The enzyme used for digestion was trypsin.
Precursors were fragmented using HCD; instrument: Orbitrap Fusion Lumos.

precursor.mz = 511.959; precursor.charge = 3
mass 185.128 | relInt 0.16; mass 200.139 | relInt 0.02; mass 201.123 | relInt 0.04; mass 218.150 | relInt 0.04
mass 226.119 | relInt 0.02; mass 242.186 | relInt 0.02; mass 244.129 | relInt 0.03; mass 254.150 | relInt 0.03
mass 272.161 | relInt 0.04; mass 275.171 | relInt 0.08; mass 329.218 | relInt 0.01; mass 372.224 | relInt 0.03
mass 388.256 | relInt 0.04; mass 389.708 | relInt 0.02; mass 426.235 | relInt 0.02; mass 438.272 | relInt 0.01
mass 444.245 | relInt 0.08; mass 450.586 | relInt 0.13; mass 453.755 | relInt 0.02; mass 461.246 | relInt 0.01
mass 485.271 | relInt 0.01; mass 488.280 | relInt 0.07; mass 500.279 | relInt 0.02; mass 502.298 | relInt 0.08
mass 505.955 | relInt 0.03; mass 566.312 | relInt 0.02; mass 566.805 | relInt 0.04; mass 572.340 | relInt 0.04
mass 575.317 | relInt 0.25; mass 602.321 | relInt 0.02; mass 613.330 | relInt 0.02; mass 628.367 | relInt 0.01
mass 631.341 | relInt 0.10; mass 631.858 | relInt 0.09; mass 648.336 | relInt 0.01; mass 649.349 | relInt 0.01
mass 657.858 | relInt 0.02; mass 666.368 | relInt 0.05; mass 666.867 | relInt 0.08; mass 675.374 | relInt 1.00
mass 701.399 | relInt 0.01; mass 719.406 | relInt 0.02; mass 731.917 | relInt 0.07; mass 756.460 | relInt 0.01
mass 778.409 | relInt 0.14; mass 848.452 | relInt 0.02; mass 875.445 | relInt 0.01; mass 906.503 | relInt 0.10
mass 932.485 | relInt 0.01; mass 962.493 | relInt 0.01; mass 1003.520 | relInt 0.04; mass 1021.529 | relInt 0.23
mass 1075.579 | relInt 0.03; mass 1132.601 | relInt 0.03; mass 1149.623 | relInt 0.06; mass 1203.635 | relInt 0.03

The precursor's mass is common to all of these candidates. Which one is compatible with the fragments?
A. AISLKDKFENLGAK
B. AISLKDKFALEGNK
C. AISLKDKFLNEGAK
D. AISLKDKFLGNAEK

Answer: A
Matched b and y ion counts: 19 for A, 15 for B, 17 for C and 15 for D.

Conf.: 0.99
Marked peaks: b2 185.128 | y2-H2O 200.139 | y2-NH3 201.123 | y2 218.150 | LK internal 242.186 | KD internal 244.129 | b3-H2O 254.150 | b3 272.161 | y3 275.171 | SLK internal 329.218 | KDK internal 372.224 | y4 388.256 | y7++ 389.708 | SLKD internal 444.245 | y12+++ 450.586 | y8++ 453.755 | y5-NH3 485.271 | y13+++ 488.280 | y5 502.298 | precursor-H2O+++ 505.955 | y10-H2O++ 566.312 | y10-NH3++ 566.805 | y10++ 575.317 | y6-H2O 613.330 | b6 628.367 | y6 631.341 | y11++ 631.858 | y12-H2O++ 666.368 | y12-NH3++ 666.867 | y12++ 675.374 | y13++ 731.917 | b7 756.460 | y7 778.409 | y8 906.503 | y9-H2O 1003.520 | y9 1021.529 | y10-NH3 1132.601 | y10 1149.623